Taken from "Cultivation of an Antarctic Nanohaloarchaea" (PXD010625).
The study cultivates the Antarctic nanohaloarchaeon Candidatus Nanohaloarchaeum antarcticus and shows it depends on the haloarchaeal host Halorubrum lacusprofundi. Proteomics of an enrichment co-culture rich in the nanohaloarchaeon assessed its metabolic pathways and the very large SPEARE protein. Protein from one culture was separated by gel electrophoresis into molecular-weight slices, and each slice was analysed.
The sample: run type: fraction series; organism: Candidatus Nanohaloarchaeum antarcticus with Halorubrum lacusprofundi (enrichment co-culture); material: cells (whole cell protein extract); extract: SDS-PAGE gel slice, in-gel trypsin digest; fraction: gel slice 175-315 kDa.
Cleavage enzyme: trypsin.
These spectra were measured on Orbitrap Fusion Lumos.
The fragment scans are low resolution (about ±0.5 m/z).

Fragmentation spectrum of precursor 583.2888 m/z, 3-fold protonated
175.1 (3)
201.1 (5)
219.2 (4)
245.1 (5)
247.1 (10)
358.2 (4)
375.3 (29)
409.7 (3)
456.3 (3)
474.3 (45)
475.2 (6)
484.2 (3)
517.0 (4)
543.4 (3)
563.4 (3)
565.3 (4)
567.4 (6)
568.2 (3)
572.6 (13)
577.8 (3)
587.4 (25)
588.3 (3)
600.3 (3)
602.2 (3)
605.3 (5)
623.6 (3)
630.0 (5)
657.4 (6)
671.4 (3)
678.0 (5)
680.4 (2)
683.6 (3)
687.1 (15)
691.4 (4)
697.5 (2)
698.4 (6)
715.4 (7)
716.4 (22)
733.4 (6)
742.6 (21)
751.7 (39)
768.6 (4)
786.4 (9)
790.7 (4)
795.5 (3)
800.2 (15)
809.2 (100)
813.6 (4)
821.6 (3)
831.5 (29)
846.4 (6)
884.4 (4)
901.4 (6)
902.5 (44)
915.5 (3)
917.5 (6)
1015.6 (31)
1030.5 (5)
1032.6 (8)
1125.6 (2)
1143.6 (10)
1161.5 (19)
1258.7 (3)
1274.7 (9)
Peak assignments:
m/z 175.1: y(1)
m/z 219.2: a(2)
m/z 247.1: b(2)
m/z 375.3: y(3)
m/z 456.3: y(4)-H2O
m/z 474.3: y(4)
m/z 475.2: y(4) isotope
m/z 517.0: b(9)++
m/z 563.4: y(10)-H2O++
m/z 572.6: y(10)++
m/z 587.4: y(5)
m/z 605.3: b(5)
m/z 630.0: y(11)++
m/z 687.1: y(12)++
m/z 698.4: y(6)-H2O
m/z 715.4: b(6)-H2O
m/z 716.4: y(6)
m/z 733.4: b(6)
m/z 742.6: y(13)-H2O++
m/z 751.7: y(13)++
m/z 800.2: y(14)-H2O++
m/z 809.2: y(14)++
m/z 831.5: y(7)
m/z 846.4: b(7)
m/z 902.5: y(8)
m/z 917.5: b(8)
m/z 1015.6: y(9)
m/z 1032.6: b(9)
m/z 1143.6: y(10) or b(10)-H2O
m/z 1161.5: b(10)
m/z 1258.7: y(11)
m/z 1274.7: b(11)
Candidate: MDENDKLADELVTVR
Conf.: confident
Close rivals: none found
Mods: none; Calculated monoisotopic mass: 1746.8458 Da; Error: -0.7 ppm; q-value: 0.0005